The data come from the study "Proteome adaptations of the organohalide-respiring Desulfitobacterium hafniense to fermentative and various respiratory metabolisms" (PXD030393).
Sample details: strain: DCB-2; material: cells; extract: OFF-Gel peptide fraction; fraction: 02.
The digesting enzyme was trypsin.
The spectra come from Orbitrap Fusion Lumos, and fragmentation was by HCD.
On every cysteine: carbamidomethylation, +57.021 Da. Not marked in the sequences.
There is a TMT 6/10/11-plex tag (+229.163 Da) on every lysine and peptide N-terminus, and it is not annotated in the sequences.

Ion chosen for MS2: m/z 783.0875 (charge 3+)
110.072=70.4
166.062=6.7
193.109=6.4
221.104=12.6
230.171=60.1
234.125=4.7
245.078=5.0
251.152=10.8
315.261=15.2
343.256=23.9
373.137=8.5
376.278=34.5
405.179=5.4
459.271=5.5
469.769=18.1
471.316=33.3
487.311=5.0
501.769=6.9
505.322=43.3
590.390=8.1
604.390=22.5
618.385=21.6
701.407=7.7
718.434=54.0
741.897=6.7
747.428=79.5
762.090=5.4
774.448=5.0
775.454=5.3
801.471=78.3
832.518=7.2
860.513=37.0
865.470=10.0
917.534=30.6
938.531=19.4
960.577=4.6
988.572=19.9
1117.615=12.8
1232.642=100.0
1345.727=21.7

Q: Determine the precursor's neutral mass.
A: 2346.241 Da, where the mass equals 3 times (m/z − 1.00728).

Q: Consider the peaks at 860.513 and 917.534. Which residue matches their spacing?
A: The gap is 57.021, which matches glycine (G), residue mass 57.021.

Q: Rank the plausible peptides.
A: IQFEIGAEDIHM[+15.9949]NVEK - 0.99

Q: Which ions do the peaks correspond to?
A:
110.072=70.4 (H immonium)
166.062=6.7 (none)
193.109=6.4 (none)
221.104=12.6 (none)
230.171=60.1 (whole tag)
234.125=4.7 (none)
245.078=5.0 (internal-ED)
251.152=10.8 (internal-IH)
315.261=15.2 (a1+)
343.256=23.9 (b1+)
373.137=8.5 (internal-GAED)
376.278=34.5 (y1+)
405.179=5.4 (internal-QFE)
459.271=5.5 (none)
469.769=18.1 (y6-CH4SO++)
471.316=33.3 (b2+)
487.311=5.0 (y2-H2O+)
501.769=6.9 (y6++)
505.322=43.3 (y2+)
590.390=8.1 (a3+)
604.390=22.5 (y3+)
618.385=21.6 (b3+)
701.407=7.7 (y4-NH3+)
718.434=54.0 (y4+)
741.897=6.7 (b11++)
747.428=79.5 (b4+)
762.090=5.4 (none)
774.448=5.0 (none)
775.454=5.3 (none)
801.471=78.3 (y5-CH4SO+)
832.518=7.2 (a5+)
860.513=37.0 (b5+)
865.470=10.0 (y5+)
917.534=30.6 (b6+)
938.531=19.4 (y6-CH4SO+)
960.577=4.6 (a7+)
988.572=19.9 (b7+)
1117.615=12.8 (b8+)
1232.642=100.0 (b9+)
1345.727=21.7 (b10+)

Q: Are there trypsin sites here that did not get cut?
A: There are none.